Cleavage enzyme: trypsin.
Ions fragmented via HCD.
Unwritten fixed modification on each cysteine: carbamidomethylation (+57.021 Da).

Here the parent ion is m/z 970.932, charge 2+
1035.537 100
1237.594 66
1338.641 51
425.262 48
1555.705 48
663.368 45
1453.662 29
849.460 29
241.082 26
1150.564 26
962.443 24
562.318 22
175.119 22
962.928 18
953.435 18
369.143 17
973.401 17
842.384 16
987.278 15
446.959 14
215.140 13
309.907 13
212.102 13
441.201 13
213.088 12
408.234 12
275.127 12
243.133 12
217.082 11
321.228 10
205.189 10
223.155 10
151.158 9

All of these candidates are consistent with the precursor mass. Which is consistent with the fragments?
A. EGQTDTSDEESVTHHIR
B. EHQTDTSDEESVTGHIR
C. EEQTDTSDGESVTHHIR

C, EEQTDTSDGESVTHHIR. Ion matches (b and y): 5 for A, 2 for B and 10 for C.

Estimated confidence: very strong
Assigned peaks: 1035.54 = y9+, 1237.59 = y11+, 1338.64 = y12+, 425.26 = y3+, 663.37 = y5+, 1453.66 = y13+, 849.46 = y7+, 241.08 = b2-H2O+, 1150.56 = y10+, 562.32 = y4+, 175.12 = y1+, 369.14 = b3-H2O+, 408.23 = y3-NH3+, 275.13 = HH internal, 217.08 = TD internal